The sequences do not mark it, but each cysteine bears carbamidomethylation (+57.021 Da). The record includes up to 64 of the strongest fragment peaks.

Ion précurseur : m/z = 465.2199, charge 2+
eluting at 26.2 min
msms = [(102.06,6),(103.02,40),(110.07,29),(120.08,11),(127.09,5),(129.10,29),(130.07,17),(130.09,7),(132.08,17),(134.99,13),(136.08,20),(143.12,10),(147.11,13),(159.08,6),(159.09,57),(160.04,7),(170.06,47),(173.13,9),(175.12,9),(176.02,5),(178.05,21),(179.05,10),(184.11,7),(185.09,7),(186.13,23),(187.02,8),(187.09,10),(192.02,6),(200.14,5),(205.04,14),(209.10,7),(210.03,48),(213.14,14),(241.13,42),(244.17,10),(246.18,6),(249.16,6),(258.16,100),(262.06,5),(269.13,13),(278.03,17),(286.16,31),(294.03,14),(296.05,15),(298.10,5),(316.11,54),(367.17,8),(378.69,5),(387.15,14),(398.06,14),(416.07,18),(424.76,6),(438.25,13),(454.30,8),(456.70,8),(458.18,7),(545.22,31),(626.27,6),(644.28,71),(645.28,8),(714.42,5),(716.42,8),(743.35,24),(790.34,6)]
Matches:
  WVVSAAHC (0.99)
Chemical formula: C41H60N12O11S
Calculated mass: 928.4225 Da
Error: +2.9 ppm
Explained intensity: 41%
Cleavages seen: 7 of 7
Precursor neutral mass: 928.425 Da
Stretches of unproven order: none
Fragment assignments:
mz,ion
258.16,a2
644.28,y6
159.09,imm(W)
316.11,y2
286.16,b2
545.22,y5
110.07,imm(H)
743.35,y7
387.15,y3
179.05,y1
456.70,precursor-NH3^2+
367.17,int(SAAH)
458.18,y4
626.27,y6-H2O
298.10,y2-H2O

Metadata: Sample organism: Homo sapiens. How were the ions fragmented? By HCD.